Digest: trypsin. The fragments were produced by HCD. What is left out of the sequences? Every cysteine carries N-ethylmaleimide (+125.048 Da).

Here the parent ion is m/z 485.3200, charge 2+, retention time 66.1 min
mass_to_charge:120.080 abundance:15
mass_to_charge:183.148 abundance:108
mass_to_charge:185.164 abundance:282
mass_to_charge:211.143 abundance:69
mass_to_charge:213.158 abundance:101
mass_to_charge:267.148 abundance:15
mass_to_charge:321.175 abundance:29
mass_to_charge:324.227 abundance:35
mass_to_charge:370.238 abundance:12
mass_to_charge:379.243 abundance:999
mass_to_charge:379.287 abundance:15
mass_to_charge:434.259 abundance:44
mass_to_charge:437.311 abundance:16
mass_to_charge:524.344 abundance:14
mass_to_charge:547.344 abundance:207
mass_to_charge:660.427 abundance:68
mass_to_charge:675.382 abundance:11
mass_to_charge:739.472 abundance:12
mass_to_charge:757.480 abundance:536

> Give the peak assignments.
321.175 y3, 434.259 y4, 547.344 y5, 660.427 y6, 757.480 y7, 379.243 y7²⁺, 213.158 b2, 739.472 y7-H2O, 370.238 y7-H2O²⁺, 185.164 a2, 183.148 internal PI-CO, 211.143 internal PI, 324.227 internal PIL, 437.311 internal PILL, 524.344 internal PILLS

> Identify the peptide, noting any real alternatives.
1) LVPILLSSK - secure, 99%

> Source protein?
RHTO0S25e01750g1_1 (RHTO0S_25e01750g, A0A061BMX3, Rhodotorula toruloides), residues 785 to 793 (shared; other genes: 2).

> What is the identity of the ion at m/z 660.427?
m/z 660.427 is due to y6, that is, the last 6 residues (ILLSSK), charge 1+.

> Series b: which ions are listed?
b2.

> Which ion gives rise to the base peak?
m/z 379.243: y7²⁺, the last 7 residues (PILLSSK), charge 2+.